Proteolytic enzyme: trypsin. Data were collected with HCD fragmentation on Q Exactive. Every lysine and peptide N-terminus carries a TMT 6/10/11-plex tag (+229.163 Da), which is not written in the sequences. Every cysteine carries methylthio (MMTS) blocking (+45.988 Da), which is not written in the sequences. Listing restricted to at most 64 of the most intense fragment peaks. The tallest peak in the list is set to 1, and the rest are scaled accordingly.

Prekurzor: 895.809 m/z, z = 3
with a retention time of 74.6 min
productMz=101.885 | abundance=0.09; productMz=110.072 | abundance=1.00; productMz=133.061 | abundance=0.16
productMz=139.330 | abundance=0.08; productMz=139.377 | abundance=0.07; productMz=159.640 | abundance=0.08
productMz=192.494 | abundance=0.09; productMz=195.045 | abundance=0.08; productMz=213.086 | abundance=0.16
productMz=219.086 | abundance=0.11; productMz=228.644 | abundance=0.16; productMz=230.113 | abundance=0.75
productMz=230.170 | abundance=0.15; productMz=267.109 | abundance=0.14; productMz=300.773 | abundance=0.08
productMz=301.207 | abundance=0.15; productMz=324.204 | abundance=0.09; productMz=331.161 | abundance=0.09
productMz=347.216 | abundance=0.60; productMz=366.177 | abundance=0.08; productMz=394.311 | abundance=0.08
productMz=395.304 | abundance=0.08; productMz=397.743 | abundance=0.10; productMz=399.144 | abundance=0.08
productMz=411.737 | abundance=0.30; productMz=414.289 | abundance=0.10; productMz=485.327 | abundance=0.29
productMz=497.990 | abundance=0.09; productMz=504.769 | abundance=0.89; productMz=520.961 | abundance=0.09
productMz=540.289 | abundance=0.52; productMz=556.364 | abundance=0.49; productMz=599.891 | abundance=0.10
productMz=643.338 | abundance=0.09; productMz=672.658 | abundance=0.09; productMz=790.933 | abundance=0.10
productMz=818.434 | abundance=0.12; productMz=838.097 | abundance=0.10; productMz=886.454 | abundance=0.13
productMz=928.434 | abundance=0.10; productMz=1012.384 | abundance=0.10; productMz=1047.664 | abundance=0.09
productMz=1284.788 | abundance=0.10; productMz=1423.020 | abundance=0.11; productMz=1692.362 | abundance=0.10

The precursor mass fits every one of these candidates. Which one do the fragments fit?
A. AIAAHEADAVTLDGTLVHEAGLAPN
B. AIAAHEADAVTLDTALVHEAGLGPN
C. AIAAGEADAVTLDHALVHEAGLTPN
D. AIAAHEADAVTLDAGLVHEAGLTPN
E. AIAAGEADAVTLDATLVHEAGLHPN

It's D: AIAAHEADAVTLDAGLVHEAGLTPN.

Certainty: secure
Ion assignments:
110.072 immonium H
133.061 y1
213.086 y2-NH3
230.113 y2
230.170 whole tag
267.109 internal-HE
301.207 b1
331.161 y3
347.216 b5++
366.177 internal-VHE
411.737 b6++
414.289 b2
485.327 b3
504.769 b8++
540.289 b9++
556.364 b4
818.434 b15++